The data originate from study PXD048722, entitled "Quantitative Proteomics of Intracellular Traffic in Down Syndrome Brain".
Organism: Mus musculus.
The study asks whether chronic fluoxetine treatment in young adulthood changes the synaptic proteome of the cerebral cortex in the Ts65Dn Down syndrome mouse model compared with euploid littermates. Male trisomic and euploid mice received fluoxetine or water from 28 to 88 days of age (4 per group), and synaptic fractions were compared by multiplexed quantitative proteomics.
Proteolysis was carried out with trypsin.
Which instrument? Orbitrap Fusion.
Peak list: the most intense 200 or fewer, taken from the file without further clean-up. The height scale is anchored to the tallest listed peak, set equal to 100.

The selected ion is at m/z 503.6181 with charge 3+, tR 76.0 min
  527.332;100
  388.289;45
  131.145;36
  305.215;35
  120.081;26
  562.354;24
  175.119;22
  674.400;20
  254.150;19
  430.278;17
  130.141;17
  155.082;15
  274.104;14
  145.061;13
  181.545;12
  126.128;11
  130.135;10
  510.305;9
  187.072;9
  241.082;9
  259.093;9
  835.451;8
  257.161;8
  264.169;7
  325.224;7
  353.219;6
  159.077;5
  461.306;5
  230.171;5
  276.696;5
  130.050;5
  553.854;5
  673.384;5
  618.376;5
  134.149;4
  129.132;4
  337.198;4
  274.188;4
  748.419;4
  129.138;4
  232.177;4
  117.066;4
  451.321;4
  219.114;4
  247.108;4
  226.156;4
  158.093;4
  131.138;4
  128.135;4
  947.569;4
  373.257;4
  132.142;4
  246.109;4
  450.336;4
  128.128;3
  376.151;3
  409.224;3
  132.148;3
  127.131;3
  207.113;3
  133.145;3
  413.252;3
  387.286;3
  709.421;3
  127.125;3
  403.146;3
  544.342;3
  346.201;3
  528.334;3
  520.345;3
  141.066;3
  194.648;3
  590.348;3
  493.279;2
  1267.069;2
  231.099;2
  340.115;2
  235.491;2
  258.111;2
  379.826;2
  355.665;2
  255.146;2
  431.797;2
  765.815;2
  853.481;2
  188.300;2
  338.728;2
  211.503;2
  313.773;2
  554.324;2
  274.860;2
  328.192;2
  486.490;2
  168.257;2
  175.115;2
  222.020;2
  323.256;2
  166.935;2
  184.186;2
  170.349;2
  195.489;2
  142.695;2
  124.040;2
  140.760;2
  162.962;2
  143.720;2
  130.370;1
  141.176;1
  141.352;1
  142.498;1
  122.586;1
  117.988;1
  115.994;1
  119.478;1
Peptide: SGEEK[TMTpro]FPGVVR (99%)
Monoisotopic mass: 1507.8319 Da
Precursor error: +0.4 ppm
Matched intensity: 71%
From protein: Ubiquitin carboxyl-terminal hydrolase CYLD (Cyld, Q80TQ2)
Order not fixed by the main ion series: S1-G2
Fragment matches:
y1 +R	175.119
y2 +V	274.188
y3 +V	373.257
y4 +G	430.278
y5 +P	527.332
y5^2	264.169
y6 +F	674.400
y7^2 +K[TMTpro]	553.854
y8^2 +E	618.376
b2 +SG	145.061
b3 +E	274.104
b4 +E	403.146
b5 +K[TMTpro]	835.451
y1-NH3	158.093
y2-NH3	257.161
y4-NH3	413.252
y5-NH3	510.305
b5-H2O^2	409.224
a2	117.066
a3	246.109
PG internal	155.082
GE-CO internal	159.077
GE internal	187.072
EE-CO internal	231.099
EE-H2O internal	241.082
PGV internal	254.150
EE internal	259.093
PGVV internal	353.219
EK[TMTpro]-H2O internal	544.342
EK[TMTpro] internal	562.354
EK[TMTpro]F internal	709.421
GEEK[TMTpro] internal	748.419
imm F	120.081
tag ion	305.215
reporter	126.128
reporter	127.125
reporter	127.131
reporter	128.128
reporter	128.135
reporter	129.132
reporter	129.138
reporter	130.135
reporter	130.141
reporter	131.138
reporter	131.145
reporter	132.142
reporter	132.148
reporter	133.145
reporter	134.149
y5 M+1	528.334